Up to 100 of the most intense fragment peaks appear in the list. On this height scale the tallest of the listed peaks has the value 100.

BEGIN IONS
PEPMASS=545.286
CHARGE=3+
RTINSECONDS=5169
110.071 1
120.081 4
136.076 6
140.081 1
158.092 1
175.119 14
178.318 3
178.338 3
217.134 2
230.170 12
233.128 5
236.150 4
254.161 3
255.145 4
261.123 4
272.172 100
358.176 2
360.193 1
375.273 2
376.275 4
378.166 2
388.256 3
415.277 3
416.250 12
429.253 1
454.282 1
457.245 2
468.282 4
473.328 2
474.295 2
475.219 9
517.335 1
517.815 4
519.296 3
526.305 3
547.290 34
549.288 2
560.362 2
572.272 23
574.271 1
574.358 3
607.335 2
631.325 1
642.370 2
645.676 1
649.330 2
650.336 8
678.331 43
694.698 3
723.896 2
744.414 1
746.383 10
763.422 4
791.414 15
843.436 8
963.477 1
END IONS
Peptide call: [TMT6plex]-WMMIPPYVDPR (0.99)
Bonds covered: 8 of 10
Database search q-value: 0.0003
Organism: Homo sapiens
Measured neutral mass: 1632.836 Da
Residues whose order the peaks leave open: Y7-D9
Explained peaks: 175.119: y1, 272.172: y2, 649.330: y5, 746.383: y6, 843.436: y7, 416.250: b1, 547.290: b2, 678.331: b3, 791.414: b4, 158.092: y1-NH3, 254.161: y2-H2O, 255.145: y2-NH3, 631.325: y5-H2O, 388.256: a1, 519.296: a2, 650.336: a3, 763.422: a4, 233.128: int PY-CO, 261.123: int PY, 358.176: int PPY, 360.193: int PYV, 378.166: int YVD, 457.245: int PPYV, 475.219: int PYVD, 572.272: int PPYVD, 136.076: immonium Y, 230.170: intact tag

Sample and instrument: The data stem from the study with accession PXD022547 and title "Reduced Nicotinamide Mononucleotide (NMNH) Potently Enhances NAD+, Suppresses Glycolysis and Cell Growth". Derived from Homo sapiens. Sample details: material: cultured cells. Proteolysis was carried out with trypsin. MS instrument: Orbitrap Fusion Lumos | fragmentation: HCD.